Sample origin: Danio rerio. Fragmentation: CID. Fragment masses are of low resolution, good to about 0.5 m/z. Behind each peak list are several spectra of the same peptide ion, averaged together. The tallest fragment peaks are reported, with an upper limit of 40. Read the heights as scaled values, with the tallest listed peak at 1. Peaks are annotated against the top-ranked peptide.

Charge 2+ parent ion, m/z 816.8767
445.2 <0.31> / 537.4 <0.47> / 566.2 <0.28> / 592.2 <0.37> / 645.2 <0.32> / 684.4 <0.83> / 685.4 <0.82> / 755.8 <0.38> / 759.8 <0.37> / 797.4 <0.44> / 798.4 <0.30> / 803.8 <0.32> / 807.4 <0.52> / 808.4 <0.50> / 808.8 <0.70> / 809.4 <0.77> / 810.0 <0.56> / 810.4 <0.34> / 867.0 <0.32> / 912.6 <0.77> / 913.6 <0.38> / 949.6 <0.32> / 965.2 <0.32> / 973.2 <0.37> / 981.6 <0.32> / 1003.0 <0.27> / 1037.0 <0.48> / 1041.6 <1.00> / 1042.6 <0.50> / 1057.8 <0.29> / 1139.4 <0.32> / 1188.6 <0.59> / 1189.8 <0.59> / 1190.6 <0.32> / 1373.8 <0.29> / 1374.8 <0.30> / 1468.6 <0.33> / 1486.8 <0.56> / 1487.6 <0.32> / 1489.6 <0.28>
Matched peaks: b4 = 445.2, y4 = 537.4, b5 = 592.2, y5 = 684.4, y6 = 797.4, y7 = 912.6, y7 iso1 = 913.6, b8 = 949.6, y8 = 1041.6, y8 iso1 = 1042.6, y9 = 1188.6, b11 = 1373.8, b11 iso1 = 1374.8, b12 = 1486.8
Peptide: SEEVFEDLM[Oxidation]NYLK [0.99]
Mods: oxidation on M9; Chemical formula: C72H109N15O26S; Calculated monoisotopic mass: 1631.7389 Da; Share of listed intensity explained: 40%; Order not fixed by the main ion series: S1-V4, N10-Y11